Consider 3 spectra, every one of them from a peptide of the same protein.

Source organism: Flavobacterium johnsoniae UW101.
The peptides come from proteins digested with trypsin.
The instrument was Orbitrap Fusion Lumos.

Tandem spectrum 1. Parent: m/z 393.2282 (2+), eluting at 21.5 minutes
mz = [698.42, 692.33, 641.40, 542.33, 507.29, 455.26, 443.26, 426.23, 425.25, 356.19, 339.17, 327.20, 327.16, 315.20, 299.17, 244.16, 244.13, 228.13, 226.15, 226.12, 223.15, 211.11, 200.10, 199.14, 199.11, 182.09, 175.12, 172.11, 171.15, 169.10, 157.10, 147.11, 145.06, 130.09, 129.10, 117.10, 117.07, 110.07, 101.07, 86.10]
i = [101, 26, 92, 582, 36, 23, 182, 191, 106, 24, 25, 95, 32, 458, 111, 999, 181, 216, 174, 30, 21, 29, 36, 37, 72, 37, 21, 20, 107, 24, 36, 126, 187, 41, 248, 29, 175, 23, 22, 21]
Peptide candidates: {"SGVVQAPK": "99%"}
Interpreted peaks: {"imm(Q)": 101.07, "a2": 117.07, "y1-H2O": 129.10, "y1-NH3": 130.09, "b2": 145.06, "y1": 147.11, "int GV": 157.10, "int AP": 169.10, "int VV-CO": 171.15, "int QA-CO": 172.11, "int VV": 199.14, "int QA": 200.10, "b3-H2O": 226.12, "y2-H2O": 226.15, "int VQ": 228.13, "b3": 244.13, "y2": 244.16, "int VQA": 299.17, "y3": 315.20, "int VVQ": 327.20, "y4-H2O": 425.25, "y4-NH3": 426.23, "y4": 443.26, "y5": 542.33, "y6": 641.40, "y7": 698.42}

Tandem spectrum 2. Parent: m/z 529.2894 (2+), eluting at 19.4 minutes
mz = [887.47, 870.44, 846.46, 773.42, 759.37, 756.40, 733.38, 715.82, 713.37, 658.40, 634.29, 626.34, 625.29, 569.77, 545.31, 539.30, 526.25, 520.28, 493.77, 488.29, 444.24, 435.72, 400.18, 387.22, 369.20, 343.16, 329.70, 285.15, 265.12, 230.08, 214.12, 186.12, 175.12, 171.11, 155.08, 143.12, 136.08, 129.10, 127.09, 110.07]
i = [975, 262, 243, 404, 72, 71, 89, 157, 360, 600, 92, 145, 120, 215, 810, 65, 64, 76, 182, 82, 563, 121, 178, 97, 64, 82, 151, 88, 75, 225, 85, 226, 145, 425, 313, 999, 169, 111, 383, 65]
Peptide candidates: {"AVNDLGNRAK": "99%"}
Interpreted peaks: {"y1-H2O": 129.10, "a2": 143.12, "b2": 171.11, "int VN-CO": 186.12, "int VN": 214.12, "int ND": 230.08, "b3": 285.15, "y6++": 329.70, "int NDL": 343.16, "y7++": 387.22, "b4": 400.18, "y8-NH3++": 435.72, "y8++": 444.24, "y4": 488.29, "y9++": 493.77, "precursor-H2O++": 520.28, "y5": 545.31, "y6": 658.40, "y7-NH3": 756.40, "y7": 773.42, "y8-NH3": 870.44, "y8": 887.47}
Probably co-isolated: GPYESGSGHSSGLGHR, charge 3, m/z 528.91; its peaks: b2 155.08, y1 175.12, y3 369.20, y5 539.30, y6 626.34, y7 713.37

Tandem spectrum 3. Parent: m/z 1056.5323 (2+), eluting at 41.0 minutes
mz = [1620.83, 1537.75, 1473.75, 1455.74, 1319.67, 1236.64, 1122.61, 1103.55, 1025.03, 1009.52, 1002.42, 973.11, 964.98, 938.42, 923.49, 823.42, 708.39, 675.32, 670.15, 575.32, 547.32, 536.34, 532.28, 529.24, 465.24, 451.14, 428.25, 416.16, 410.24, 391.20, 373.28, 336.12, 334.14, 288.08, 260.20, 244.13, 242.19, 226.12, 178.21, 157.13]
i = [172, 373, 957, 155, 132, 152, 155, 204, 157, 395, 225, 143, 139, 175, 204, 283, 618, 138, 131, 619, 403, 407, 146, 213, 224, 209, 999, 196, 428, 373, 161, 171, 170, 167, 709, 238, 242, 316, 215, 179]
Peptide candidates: {"ALKDFPGM[Oxidation]NISVDGDYIIK": "99%"}
Interpreted peaks: {"a2": 157.13, "y2-H2O": 242.19, "int KD": 244.13, "y2": 260.20, "int DGD": 288.08, "int GDY": 336.12, "y3": 373.28, "int KDF": 391.20, "b4-H2O": 410.24, "int PGM[Oxidation]N": 416.16, "b4": 428.25, "int DGDY": 451.14, "int PGM[Oxidation]NI": 529.24, "y4": 536.34, "a5": 547.32, "b5": 575.32, "y6": 708.39, "y7": 823.42, "y9": 1009.52, "b10": 1103.55, "y11": 1236.64, "y14-CH4SO": 1473.75, "y14": 1537.75, "y15-CH4SO": 1620.83}

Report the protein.
Dihydrolipoamide acetyltransferase component of pyruvate dehydrogenase complex (Fjoh_4988, A5F9X8).

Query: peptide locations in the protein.
SGVVQAPK (170-177), ALKDFPGMNISVDGDYIIK (287-305), AVNDLGNRAK (341-350).

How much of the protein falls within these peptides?
The peptides cover 37 of the 451 residues, i.e. 8%.